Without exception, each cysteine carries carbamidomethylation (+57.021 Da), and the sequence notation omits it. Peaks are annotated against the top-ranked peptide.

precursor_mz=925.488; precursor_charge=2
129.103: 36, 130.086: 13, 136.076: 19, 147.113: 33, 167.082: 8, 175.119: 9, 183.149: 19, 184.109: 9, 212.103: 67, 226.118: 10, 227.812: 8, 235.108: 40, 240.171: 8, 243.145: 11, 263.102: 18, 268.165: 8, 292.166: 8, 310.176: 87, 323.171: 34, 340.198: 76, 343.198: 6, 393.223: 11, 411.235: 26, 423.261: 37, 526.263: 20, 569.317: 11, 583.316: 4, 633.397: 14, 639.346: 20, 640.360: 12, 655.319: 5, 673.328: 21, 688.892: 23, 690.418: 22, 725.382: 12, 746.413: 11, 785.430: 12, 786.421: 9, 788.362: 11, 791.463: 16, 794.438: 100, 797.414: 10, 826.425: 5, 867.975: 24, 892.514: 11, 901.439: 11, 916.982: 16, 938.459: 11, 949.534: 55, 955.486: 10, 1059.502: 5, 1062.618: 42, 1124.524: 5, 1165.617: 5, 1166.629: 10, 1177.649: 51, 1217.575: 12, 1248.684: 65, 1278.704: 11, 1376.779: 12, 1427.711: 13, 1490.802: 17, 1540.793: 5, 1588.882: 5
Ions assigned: 794.438 -> y15++ | 310.176 -> y2 | 340.198 -> internal PNK | 212.103 -> internal PN | 1248.684 -> y12 | 949.534 -> y9 | 1177.649 -> y11 | 1062.618 -> y10 | 235.108 -> a2 | 423.261 -> y3 | 129.103 -> y1-H2O | 147.113 -> y1 | 411.235 -> internal PNKA | 867.975 -> y16++ | 688.892 -> y13++ | 690.418 -> y6 | 673.328 -> b6 | 526.263 -> internal PNKAD | 639.346 -> internal PNKADL | 136.076 -> Imm-Y | 263.102 -> b2 | 1490.802 -> y14 | 916.982 -> parent-NH3++ | 791.463 -> y7 | 633.397 -> y5 | 130.086 -> y1-NH3 | 1427.711 -> b14 | 1217.575 -> b12 | 785.430 -> y15-H2O++ | 1376.779 -> y13 | 788.362 -> b7 | 892.514 -> y8 | 901.439 -> b8 | 243.145 -> internal NK | 184.109 -> internal PN-CO | 292.166 -> y2-H2O | 268.165 -> internal GPI | 1540.793 -> b15 | 1059.502 -> b10 | 655.319 -> b6-H2O
ID: DFPNKADLGTTGPIIYK (prob. 0.99)
Calculated mass: 1848.9622 Da | Matched intensity: 82% | Precursor neutral mass: 1848.961 Da

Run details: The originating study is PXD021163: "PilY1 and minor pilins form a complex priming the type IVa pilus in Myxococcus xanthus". Sample source (organism): Myxococcus xanthus DK 1622. The protease used was trypsin. The peptides were measured on Q Exactive.